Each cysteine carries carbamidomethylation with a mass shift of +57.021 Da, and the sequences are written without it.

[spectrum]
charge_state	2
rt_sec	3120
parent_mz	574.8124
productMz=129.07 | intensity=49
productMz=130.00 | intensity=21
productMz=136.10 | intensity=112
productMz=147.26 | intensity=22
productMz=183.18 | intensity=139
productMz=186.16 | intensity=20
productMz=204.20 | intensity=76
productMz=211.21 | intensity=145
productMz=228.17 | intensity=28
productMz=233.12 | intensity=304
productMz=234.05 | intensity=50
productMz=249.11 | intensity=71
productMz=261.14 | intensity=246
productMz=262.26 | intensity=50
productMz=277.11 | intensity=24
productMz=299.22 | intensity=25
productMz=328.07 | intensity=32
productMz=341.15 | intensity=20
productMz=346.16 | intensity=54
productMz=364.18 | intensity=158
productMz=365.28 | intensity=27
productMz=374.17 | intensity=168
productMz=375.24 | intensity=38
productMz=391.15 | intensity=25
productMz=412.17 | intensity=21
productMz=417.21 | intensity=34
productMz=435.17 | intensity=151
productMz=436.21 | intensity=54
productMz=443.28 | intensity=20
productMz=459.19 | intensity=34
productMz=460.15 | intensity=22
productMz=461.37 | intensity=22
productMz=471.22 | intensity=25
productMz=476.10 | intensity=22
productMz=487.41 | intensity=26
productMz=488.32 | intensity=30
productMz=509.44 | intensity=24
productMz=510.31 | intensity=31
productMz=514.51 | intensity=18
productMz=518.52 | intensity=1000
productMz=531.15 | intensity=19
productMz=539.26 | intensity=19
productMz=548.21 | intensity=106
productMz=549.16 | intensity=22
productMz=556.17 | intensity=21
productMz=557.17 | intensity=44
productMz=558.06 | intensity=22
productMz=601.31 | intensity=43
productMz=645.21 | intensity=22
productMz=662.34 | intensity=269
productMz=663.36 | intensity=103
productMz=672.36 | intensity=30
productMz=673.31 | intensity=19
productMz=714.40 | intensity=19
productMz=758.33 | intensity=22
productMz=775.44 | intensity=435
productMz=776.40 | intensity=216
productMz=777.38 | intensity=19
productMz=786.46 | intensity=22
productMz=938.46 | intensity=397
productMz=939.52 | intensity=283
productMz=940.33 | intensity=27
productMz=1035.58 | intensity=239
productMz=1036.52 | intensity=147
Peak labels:
518.52  y9 2+
775.44  y7
938.46  y8
939.52  y8 isotope
662.34  y6
1035.58  y9
776.40  y7 isotope
374.17  b3
364.18  y3
435.17  y4
1036.52  y9 isotope
211.21  b2
183.18  a2
136.10  immonium Y
548.21  y5
663.36  y6 isotope
204.20  y2
436.21  y4 isotope
129.07  y1-H2O
601.31  b5
375.24  b3 isotope
417.21  y4-H2O
365.28  y3 isotope
487.41  b4
147.26  y1
549.16  y5 isotope
758.33  y7-NH3
186.16  y2-H2O
714.40  b6
Putative peptide: IPYLNLACGK
Match probability: 99%
Modifications: only the fixed ones; Calculated mass: 1147.6060 Da; Mass error: +3.7 ppm; Matched intensity: 75%; Bonds covered: 9 of 9; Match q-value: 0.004; Observed mass: 1147.610 Da; Residues whose order the peaks leave open: none

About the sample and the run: Species: Sus scrofa domesticus. Digestion: trypsin. Dissociation method: HCD. The fragment scans are low resolution (about ±0.5 m/z).